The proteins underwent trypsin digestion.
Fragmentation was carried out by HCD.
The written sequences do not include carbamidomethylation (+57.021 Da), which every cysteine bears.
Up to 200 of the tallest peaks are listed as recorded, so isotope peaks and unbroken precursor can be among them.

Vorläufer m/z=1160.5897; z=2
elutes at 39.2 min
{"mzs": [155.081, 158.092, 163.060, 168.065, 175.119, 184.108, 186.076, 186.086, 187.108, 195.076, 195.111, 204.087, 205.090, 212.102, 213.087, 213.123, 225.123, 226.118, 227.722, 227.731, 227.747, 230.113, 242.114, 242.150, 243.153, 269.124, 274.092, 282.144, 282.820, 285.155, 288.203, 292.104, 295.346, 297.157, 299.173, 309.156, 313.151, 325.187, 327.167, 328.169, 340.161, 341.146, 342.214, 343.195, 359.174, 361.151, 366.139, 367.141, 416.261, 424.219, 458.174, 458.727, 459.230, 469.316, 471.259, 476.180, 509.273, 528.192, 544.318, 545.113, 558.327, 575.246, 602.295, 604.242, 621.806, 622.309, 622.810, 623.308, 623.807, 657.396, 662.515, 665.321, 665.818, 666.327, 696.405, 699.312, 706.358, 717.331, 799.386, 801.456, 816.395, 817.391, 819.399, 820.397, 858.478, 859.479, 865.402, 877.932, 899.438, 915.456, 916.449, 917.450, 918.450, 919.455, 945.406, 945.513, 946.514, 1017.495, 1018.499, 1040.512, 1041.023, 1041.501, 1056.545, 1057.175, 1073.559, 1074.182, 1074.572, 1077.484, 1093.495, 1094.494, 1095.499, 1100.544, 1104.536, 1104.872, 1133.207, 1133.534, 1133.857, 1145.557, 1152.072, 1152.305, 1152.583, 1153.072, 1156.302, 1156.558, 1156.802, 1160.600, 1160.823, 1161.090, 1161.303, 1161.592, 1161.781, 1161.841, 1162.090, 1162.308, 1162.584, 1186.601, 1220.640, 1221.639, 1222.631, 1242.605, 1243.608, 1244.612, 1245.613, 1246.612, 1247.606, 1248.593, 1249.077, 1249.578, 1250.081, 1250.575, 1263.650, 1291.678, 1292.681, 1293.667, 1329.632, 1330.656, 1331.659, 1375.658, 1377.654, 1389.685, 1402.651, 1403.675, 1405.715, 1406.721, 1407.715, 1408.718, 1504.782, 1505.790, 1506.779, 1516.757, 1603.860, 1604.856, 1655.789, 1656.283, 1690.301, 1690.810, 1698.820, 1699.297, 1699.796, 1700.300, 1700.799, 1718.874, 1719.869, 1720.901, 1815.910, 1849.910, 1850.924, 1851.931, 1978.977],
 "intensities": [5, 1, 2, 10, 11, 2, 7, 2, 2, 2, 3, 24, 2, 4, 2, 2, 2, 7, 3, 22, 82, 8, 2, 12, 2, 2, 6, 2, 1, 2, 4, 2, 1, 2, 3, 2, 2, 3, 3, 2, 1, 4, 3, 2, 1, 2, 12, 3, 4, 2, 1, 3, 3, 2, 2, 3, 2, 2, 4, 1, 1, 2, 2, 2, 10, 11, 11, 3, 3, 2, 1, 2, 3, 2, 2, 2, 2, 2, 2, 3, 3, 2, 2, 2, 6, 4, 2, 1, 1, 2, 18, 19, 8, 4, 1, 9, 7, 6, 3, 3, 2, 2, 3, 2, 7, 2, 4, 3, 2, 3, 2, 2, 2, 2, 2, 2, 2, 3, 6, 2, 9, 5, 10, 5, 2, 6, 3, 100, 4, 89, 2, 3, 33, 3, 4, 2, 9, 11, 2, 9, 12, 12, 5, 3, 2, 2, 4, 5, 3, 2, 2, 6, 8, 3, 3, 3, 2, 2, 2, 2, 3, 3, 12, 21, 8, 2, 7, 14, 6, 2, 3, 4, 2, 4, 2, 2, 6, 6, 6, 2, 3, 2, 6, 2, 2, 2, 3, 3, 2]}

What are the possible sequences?
IQTQMDVVNAFQSGGSIQGALR
Conf.: almost certain

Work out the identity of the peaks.
158.09 → y1-NH3+
175.12 → y1+
225.12 → b2-NH3+
242.15 → b2+
243.15 → b2+ M+1
285.16 → int. VNA
288.20 → y2+
299.17 → int. IQG
325.19 → b3-H2O+
342.21 → y3-NH3+
343.20 → b3+
361.15 → int. TQM
416.26 → y4+
471.26 → b4+
476.18 → int. TQMD
544.32 → y5+
602.30 → b5+
657.40 → y6+
699.31 → b6-H2O+
717.33 → b6+
801.46 → y8+
816.40 → b7+
817.39 → b7+ M+1
858.48 → y9+
859.48 → y9+ M+1
915.46 → b8+
916.45 → y18-H2O++
945.51 → y10+
946.51 → y10+ M+1
1056.55 → y11-NH3+
1073.56 → y11+
1074.57 → y11+ M+1
1100.54 → b10+
1152.07 → precursor-NH3++
1152.58 → precursor-NH3++ M+1
1220.64 → y12+
1221.64 → y12+ M+1
1291.68 → y13+
1292.68 → y13+ M+1
1375.66 → b12+
1405.72 → y14+
1504.78 → y15+
1603.86 → y16+
1604.86 → y16+ M+1
1718.87 → y17+
1849.91 → y18+
1850.92 → y18+ M+1
1851.93 → y18+ M+2

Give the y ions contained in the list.
y1, y2, y4, y5, y6, y8, y9, y10, y11, y12, y13, y14, y15, y16, y17 and y18.

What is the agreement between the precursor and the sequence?
The calculated m/z equals 1160.5893; accordingly, the error equals +0.3 ppm.

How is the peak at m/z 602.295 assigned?
At m/z 602.295 the ion is b5+, which denotes the first 5 residues (IQTQM), charge 1+.